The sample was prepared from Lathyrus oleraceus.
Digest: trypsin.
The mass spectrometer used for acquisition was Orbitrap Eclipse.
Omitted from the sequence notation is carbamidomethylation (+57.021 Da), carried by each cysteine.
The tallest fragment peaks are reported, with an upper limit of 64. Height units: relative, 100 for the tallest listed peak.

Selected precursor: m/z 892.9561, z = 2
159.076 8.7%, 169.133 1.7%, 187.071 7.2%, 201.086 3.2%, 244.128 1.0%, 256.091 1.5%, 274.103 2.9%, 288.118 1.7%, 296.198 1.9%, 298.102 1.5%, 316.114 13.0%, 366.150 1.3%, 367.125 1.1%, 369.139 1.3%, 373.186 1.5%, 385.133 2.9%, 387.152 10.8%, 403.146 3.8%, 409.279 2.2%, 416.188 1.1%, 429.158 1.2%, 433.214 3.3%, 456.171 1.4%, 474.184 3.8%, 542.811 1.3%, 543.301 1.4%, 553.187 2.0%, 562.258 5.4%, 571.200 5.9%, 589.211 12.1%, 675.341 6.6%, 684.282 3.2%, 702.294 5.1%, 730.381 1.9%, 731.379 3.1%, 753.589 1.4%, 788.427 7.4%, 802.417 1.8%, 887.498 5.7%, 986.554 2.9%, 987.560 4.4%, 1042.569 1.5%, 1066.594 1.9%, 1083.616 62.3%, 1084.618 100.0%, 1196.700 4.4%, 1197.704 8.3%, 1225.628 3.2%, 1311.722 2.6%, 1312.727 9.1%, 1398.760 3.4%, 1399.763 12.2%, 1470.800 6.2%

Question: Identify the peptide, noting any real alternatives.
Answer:
1. DAQ[Deamidated]ASDIPVVLIENSGR [99%]

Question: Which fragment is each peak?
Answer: 159.076 a2; 187.071 b2; 201.086 internal-AQ[Deamidated]; 256.091 internal-ASD-H2O; 274.103 internal-ASD; 288.118 a3; 296.198 internal-PVV; 298.102 b3-H2O; 316.114 b3; 369.139 b4-H2O; 387.152 b4; 403.146 internal-Q[Deamidated]ASD; 409.279 internal-IPVV; 416.188 y4-NH3; 433.214 y4; 456.171 b5-H2O; 474.184 b5; 562.258 y5; 571.200 b6-H2O; 589.211 b6; 675.341 y6; 684.282 b7-H2O; 702.294 b7; 788.427 y7; 887.498 y8; 986.554 y9; 1066.594 y10-NH3; 1083.616 y10; 1196.700 y11; 1311.722 y12; 1398.760 y13

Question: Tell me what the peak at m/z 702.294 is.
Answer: mz=702.294; ion=b7; description=the first 7 residues (DAQASDI), charge 1+

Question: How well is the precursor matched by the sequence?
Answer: Calculation gives m/z 892.9549, hence an error of +1.4 ppm.